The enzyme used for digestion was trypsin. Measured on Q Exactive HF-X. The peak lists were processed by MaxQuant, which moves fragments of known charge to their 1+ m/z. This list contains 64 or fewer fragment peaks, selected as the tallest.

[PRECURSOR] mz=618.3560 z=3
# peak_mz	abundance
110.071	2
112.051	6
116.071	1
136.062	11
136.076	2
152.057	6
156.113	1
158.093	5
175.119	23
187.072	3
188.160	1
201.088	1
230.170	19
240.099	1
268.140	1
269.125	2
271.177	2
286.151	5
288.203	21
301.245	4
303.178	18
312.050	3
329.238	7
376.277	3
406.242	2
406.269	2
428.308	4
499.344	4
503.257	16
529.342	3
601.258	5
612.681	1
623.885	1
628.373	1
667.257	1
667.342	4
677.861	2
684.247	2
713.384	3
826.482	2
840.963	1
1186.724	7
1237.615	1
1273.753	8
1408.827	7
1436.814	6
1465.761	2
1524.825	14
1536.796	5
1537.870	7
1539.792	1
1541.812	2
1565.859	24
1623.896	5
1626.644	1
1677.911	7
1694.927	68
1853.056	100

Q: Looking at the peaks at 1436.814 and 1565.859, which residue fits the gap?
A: The step is 129.045; glutamate (E) has residue mass 129.043 and matches it.

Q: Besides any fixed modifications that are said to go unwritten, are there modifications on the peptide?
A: Yep: a TMT 6/10/11-plex tag on the N-terminus and a TMT 6/10/11-plex tag on K6.

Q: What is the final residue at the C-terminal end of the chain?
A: Arginine, written R.

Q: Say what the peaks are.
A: y1 (175.119), y2 (288.203), y5 (667.342), y9^2 (677.861), y10^2 (713.384), y11 (1524.825), b1 (329.238), b2 (428.308), b3 (499.344), b6^2 (529.342), b7 (1186.724), b8 (1273.753), b9 (1436.814), b10 (1565.859), y1-NH3 (158.093), y2-NH3 (271.177), b8-H2O^2 (628.373), a1 (301.245), a9 (1408.827), a10 (1537.870), precursor-NH3^3 (612.681), precursor (1853.056), Y immonium (136.076), whole tag (230.170)

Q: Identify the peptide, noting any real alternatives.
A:
  [TMT6plex]-VVANSK[TMT6plex]ESYELR (0.99)

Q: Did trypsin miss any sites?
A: Count: 1. Location: after K6.

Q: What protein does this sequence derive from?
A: Large ribosomal subunit protein eL22 (RPL22, P35268), residues 102 to 113.

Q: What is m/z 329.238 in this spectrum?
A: The ion b1 gives the peak at m/z 329.238; it corresponds to the first residue (V), charge 1+.